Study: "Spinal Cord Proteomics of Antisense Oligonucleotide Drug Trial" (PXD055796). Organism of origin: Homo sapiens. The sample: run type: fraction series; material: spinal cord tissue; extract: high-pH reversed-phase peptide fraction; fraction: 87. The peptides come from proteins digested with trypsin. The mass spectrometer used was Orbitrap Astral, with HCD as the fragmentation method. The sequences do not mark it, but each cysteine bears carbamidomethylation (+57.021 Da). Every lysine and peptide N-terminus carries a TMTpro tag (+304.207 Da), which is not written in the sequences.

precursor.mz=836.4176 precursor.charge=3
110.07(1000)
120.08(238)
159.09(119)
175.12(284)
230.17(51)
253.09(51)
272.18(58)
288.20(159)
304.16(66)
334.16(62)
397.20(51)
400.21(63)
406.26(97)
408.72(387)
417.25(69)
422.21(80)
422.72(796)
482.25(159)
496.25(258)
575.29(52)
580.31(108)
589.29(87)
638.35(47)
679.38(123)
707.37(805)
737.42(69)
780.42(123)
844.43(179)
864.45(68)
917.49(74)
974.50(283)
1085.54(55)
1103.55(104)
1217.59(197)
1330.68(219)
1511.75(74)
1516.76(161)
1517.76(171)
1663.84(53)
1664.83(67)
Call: TWDHFWLNEGHTVYLER
Reliability: firm, 99%
Modifications: only the fixed ones
Error: -1.8 ppm
Intensity explained: 82%
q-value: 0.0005
Precursor neutral mass: 2506.231 Da
Order not fixed by the main ion series: W2-D3
Peak assignments: 110.07 [imm H], 707.37 [b3], 422.72 [b4(2+)], 175.12 [y1], 974.50 [y8], 496.25 [b5(2+)], 120.08 [imm F], 1330.68 [y11], 1217.59 [y10], 844.43 [b4], 1517.76 [y12 M+1], 1516.76 [y12], 679.38 [y5], 780.42 [y6], 159.09 [imm W], 580.31 [y4], 1103.55 [y9], 406.26 [b1], 589.29 [b6(2+)], 917.49 [y7], 417.25 [y3], 1664.83 [y13 M+1], 304.16 [y2], 334.16 [int(FW)], 1085.54 [y9-H2O], 1663.84 [y13], 253.09 [int(DH)]